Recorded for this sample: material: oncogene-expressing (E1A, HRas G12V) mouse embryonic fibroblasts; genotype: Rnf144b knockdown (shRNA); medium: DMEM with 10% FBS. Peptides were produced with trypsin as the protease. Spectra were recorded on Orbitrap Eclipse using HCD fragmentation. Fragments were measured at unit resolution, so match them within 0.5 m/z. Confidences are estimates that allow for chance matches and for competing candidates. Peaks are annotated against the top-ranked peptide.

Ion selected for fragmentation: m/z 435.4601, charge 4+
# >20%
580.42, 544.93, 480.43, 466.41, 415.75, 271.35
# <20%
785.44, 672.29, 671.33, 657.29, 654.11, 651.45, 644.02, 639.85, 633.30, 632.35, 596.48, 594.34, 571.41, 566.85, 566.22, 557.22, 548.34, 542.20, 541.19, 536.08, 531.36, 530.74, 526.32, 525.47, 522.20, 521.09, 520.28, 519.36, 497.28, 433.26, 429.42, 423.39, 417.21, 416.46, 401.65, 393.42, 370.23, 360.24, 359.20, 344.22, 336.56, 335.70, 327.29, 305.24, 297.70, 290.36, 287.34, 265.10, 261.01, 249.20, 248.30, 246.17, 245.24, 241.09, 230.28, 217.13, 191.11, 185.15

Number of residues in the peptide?
Length: 14 residues.

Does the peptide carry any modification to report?
Yes. To be listed: carbamidomethylation on C6.

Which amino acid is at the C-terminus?
Residue: lysine (K).

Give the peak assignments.
248.30 -> y2 +TK, 305.24 -> y3 +G, 433.26 -> y4 +Q, 580.42 -> y5 +F, 651.45 -> y6 +A, 657.29 -> y11^2, 271.35 -> b4^2, 335.70 -> b5^2 +E, 415.75 -> b6^2 +C(cam), 480.43 -> b7^2 +E, 544.93 -> b8^2 +E, 654.11 -> b10^2 +AF, 230.28 -> y2-H2O, 571.41 -> b9-H2O^2

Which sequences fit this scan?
{"RRLDEC(cam)EEAFQGTK": 0.99}

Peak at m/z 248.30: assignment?
The signal at m/z 248.30 is annotated y2: the last 2 residues (TK), charge 1+.